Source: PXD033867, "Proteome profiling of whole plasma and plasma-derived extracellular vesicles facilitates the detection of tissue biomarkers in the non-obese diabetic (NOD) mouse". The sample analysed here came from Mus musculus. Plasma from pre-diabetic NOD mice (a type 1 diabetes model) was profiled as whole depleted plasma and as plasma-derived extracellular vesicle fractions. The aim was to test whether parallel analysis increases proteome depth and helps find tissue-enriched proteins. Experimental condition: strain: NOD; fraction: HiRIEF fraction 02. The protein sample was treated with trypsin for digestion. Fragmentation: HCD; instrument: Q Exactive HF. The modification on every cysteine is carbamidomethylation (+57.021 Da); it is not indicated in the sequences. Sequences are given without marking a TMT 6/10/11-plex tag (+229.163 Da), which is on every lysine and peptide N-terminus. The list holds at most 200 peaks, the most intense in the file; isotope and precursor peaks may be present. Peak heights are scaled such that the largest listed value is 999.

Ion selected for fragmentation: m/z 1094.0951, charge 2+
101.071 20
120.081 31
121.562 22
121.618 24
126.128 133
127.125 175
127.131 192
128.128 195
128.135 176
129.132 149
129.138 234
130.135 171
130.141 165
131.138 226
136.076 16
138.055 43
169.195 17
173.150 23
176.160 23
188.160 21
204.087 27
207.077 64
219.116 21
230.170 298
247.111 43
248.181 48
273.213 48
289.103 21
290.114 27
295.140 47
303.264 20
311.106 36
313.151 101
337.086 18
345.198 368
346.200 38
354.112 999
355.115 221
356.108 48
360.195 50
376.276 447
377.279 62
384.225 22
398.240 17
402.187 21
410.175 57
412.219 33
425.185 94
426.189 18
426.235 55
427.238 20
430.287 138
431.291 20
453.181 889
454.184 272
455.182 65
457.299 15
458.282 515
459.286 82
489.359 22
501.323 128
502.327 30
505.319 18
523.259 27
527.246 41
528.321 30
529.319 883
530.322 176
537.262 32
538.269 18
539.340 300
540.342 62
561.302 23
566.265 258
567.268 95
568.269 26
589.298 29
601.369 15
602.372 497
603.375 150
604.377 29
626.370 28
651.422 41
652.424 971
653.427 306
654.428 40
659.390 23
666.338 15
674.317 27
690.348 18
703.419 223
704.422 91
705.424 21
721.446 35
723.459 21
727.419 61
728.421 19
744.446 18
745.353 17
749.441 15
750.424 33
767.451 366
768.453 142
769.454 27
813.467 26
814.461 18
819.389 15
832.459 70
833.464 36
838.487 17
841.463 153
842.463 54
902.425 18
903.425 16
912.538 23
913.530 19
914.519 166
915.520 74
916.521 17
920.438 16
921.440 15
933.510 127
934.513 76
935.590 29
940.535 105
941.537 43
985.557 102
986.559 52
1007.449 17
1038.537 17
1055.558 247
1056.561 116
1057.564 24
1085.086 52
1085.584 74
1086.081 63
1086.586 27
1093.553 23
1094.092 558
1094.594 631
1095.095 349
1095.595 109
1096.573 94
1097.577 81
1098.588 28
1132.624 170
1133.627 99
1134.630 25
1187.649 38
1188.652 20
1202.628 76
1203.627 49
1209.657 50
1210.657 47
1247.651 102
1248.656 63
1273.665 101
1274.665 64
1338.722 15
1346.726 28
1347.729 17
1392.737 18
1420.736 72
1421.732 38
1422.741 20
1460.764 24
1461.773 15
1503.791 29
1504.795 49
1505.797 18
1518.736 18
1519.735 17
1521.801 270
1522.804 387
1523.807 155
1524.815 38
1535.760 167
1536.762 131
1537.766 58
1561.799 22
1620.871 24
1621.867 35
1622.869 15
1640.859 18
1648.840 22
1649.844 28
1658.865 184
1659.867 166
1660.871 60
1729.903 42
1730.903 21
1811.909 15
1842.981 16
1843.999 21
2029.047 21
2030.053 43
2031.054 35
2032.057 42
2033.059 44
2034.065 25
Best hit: DLAPTNVDFAFN(deam)LYK 0.99
Molecular formula: C97[13C]8H157N19[15N]2O29
Explained intensity: 63%
Backbone bonds with an ion: 14 of 14
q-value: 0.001
Taxon: Mus musculus
Measured neutral mass: 2186.176 Da
Order not shown by the fragments: none
Annotation: 376.276 y1 +K, 539.340 y2 +Y, 652.424 y3 +L, 767.451 y4 +N(deam), 914.519 y5 +F, 985.557 y6 +A, 1132.624 y7 +F, 1247.651 y8 +D, 1346.726 y9 +V, 1460.764 y10 +N, 1561.799 y11 +T, 1658.865 y12 +P, 1729.903 y13 +A, 1842.981 y14 +L, 345.198 b1 +D, 458.282 b2 +L, 529.319 b3 +A, 626.370 b4 +P, 727.419 b5 +T, 841.463 b6 +N, 940.535 b7 +V, 1055.558 b8 +D, 1202.628 b9 +F, 1273.665 b10 +A, 1420.736 b11 +F, 1535.760 b12 +N(deam), 1648.840 b13 +L, 1811.909 b14 +Y, 749.441 y4-H2O, 750.424 y4-NH3, 1640.859 y12-H2O, 1038.537 b8-NH3, 1518.736 b12-NH3, 430.287 a2, 501.323 a3, 813.467 a6, 912.538 a7, 1392.737 a11, 1085.086 parent-H2O^2, 1094.092 parent^2, 295.140 int(PTN-H2O), 313.151 int(PTN), 412.219 int(PTNV), 527.246 int(PTNVD), 674.317 int(PTNVDF), 120.081 imm F, 136.076 imm Y, 230.170 whole tag, 126.128 reporter ion, 127.125 reporter ion, 127.131 reporter ion, 128.128 reporter ion, 128.135 reporter ion, 129.132 reporter ion, 129.138 reporter ion, 130.135 reporter ion, 130.141 reporter ion, 131.138 reporter ion, 346.200 b1 iso1, 377.279 y1 iso1, 431.291 a2 iso1, 459.286 b2 iso1, 502.327 a3 iso1, 530.322 b3 iso1, 540.342 y2 iso1, 653.427 y3 iso1, 654.428 y3 iso2, 728.421 b5 iso1, 768.453 y4 iso1, 769.454 y4 iso2, 842.463 b6 iso1, 915.520 y5 iso1, 916.521 y5 iso2, 941.537 b7 iso1, 986.559 y6 iso1, 1056.561 b8 iso1, 1057.564 b8 iso2, 1085.584 parent-H2O^2 iso1, 1086.081 parent-H2O^2 iso2, 1086.586 parent-H2O^2 iso3, 1094.594 parent^2 iso1, 1095.095 parent^2 iso2, 1095.595 parent^2 iso3, 1133.627 y7 iso1, 1134.630 y7 iso2, 1203.627 b9 iso1, 1248.656 y8 iso1, 1274.665 b10 iso1, 1347.729 y9 iso1, 1421.732 b11 iso1, 1422.741 b11 iso2, 1461.773 y10 iso1, 1519.735 b12-NH3 iso1, 1536.762 b12 iso1, 1537.766 b12 iso2, 1649.844 b13 iso1, 1659.867 y12 iso1, 1660.871 y12 iso2, 1730.903 y13 iso1, 1843.999 y14 iso1